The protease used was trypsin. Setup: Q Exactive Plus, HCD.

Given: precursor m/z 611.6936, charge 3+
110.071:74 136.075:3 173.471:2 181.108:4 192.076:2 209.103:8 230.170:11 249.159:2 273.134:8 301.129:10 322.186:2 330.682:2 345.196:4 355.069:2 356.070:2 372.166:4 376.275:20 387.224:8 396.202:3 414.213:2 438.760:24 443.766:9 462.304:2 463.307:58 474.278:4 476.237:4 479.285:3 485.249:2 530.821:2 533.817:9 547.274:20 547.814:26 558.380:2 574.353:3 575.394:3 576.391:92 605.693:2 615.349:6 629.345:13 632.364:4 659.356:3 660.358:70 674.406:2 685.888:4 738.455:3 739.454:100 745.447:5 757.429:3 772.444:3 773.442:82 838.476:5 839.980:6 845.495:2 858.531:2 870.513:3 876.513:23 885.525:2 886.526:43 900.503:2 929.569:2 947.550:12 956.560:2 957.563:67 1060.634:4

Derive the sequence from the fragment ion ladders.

With m/z 611.6936 and charge 3+, the precursor has a neutral mass of 1832.059 Da.

y series from the C-terminal end, starting value H2O + H+ (19.018):
y1 376.275: +357.257 = K(+229.16)
y2 463.307: +87.032 = S
y3 576.391: +113.084 = L/I
y4 739.454: +163.063 = Y
y5 876.513: +137.059 = H
y6 947.550: +71.037 = A
y7 1060.634: +113.084 = L/I
MH+ exceeds the last y ion by 772.43, corresponding to an open gap

b series, read from the N-terminus, starting from a proton (1.007):
b1 345.196: +344.189 = D with the terminal +229.16
b2 476.237: +131.041 = M
b3 547.274: +71.037 = A
b4 660.358: +113.084 = L/I
b5 773.442: +113.084 = L/I
b6 886.526: +113.084 = L/I
b7 957.563: +71.037 = A

The peptide that matches is (tmt)-DMALILAHYLSK(tmt), with a calculated mass of 1832.064 Da. Telling L from I takes more than these masses.

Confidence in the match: firm, 99%
Identified fragments:
376.275,y1
463.307,y2
576.391,y3
739.454,y4
876.513,y5
438.760,y5^2
947.550,y6
474.278,y6^2
1060.634,y7
530.821,y7^2
345.196,b1
476.237,b2
547.274,b3
660.358,b4
773.442,b5
886.526,b6
957.563,b7
547.814,b8^2
629.345,b9^2
685.888,b10^2
558.380,y3-H2O
632.364,a4
745.447,a5
858.531,a6
929.569,a7
605.693,prec-H2O^3
181.108,int(AH-CO)
209.103,int(AH)
273.134,int(HY-CO)
301.129,int(HY)
322.186,int(LAH)
372.166,int(AHY)
414.213,int(HYL)
485.249,int(LAHY)
110.071,imm H
136.075,imm Y
230.170,cleaved tag